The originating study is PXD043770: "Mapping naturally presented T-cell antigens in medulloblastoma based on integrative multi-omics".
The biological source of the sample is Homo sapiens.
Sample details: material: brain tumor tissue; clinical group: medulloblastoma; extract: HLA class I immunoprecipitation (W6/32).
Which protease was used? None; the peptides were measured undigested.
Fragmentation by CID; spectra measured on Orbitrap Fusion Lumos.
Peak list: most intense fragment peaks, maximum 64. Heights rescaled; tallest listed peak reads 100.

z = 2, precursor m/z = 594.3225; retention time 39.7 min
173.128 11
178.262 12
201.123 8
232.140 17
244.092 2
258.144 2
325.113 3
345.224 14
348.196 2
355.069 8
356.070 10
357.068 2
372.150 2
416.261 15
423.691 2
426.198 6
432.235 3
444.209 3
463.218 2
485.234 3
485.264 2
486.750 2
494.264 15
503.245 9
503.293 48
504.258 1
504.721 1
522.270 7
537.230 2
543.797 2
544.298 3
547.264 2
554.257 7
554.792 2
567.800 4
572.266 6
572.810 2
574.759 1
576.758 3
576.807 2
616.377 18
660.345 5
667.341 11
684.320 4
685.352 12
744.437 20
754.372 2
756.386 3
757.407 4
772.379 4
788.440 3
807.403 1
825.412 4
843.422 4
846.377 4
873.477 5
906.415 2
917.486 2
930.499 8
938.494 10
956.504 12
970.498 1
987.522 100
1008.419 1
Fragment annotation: 173.128 = a2, 201.123 = b2, 232.140 = y2, 244.092 = int. GGE, 258.144 = b3, 345.224 = y3, 372.150 = int. GGEQ, 416.261 = y4, 426.198 = b5-H2O, 444.209 = b5, 485.264 = y10-H2O^2, 494.264 = y10^2, 503.293 = y5, 543.797 = y11^2, 544.298 = y11^2 13C, 554.257 = b6-H2O, 572.266 = b6, 616.377 = y6, 667.341 = b7-H2O, 685.352 = b7, 744.437 = y7, 754.372 = b8-H2O, 772.379 = b8, 825.412 = b9-H2O, 843.422 = b9, 873.477 = y8, 930.499 = y9, 938.494 = b10-H2O, 956.504 = b10, 970.498 = y10-NH3, 987.522 = y10
Best match: TVGGEQISAIGR (confidence 0.99)
Molecular formula: C49H86N16O18
Calculated monoisotopic mass: 1186.6306 Da
Mass error: -0.1 ppm
Intensity explained: 76%
Cleavages seen: 10 of 11
From protein: D-aminoacyl-tRNA deacylase 1 (DTD1, Q8TEA8)
Protein's organism: Homo sapiens
Observed mass: 1186.630 Da